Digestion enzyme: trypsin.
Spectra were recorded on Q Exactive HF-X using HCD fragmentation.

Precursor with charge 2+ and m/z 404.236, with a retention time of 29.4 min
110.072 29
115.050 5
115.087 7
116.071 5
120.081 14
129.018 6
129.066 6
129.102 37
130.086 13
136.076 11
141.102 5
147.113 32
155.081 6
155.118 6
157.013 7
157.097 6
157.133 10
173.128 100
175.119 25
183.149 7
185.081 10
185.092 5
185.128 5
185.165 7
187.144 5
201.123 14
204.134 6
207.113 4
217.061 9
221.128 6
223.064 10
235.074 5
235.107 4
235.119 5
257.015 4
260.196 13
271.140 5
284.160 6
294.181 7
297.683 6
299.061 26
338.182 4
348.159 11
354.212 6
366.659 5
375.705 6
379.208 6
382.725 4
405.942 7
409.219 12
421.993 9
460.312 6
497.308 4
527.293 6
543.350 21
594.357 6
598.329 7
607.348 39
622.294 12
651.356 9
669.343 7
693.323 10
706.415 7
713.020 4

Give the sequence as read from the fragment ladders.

The precursor sits at m/z 404.236 with charge 2+, so the neutral mass is 806.457 Da.

y series, read from the C-terminus, beginning at water plus a proton (19.018):
y1 147.113: +128.095 = K
y2 260.196: +113.083 = L/I
y4 460.312: +200.116 = maybe L/I + S, or T + V; order not shown
y5 607.348: +147.036 = M(+15.99)
y6 706.415: +99.067 = V
MH+ minus the last y ion: 101.05 = T

b series, read from the N-terminus, starting from a proton (1.007):
b2 201.123: +200.116 = maybe L/I + S, or T + V; order not shown
b3 348.159: +147.036 = M(+15.99)

Result: TVM(+15.99){200.116}LK, incomplete where a mass is shown. Mass does not tell L from I, so L stands for either.

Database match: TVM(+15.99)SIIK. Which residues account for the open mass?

- SI: calculated 200.116, observed 200.116
The peptide's calculated mass is 806.457 Da.

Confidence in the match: secure, 98%
Assignments: 129.102 (y1-H2O), 130.086 (y1-NH3), 147.113 (y1), 173.128 (a2), 201.123 (b2), 260.196 (y2), 284.160 (b3-CH4SO), 348.159 (b3), 460.312 (y4), 543.350 (y5-CH4SO), 607.348 (y5), 706.415 (y6)